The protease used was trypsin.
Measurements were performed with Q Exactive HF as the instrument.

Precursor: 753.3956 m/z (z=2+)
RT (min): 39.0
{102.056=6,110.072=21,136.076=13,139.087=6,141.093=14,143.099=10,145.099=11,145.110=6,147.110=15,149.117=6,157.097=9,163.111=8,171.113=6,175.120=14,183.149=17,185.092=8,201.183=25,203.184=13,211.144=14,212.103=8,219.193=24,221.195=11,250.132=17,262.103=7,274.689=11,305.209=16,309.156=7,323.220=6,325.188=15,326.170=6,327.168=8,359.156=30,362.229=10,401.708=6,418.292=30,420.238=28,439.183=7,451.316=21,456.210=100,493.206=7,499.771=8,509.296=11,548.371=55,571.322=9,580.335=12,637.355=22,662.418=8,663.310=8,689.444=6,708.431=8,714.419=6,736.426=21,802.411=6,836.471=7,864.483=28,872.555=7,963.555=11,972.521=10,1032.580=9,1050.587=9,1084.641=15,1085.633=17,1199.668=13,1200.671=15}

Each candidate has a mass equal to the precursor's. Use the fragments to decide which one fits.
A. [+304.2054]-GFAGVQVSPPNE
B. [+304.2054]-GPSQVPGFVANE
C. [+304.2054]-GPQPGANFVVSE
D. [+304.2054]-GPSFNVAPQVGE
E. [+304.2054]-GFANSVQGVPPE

Best fit: A
Match counts for b and y ions: 11 for A, 2 for B, 1 for C, 1 for D and 3 for E.

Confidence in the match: 99%
Assignments: {"102.056": "Imm-E", "262.103": "y2+", "305.209": "intact tag", "309.156": "PPN internal", "359.156": "y3+", "362.229": "b1+", "439.183": "y4-NH3+", "456.210": "y4+", "509.296": "b2+", "580.335": "b3+", "637.355": "b4+", "708.431": "a5+", "736.426": "b5+", "864.483": "b6+", "963.555": "b7+", "1032.580": "b8-H2O+", "1050.587": "b8+"}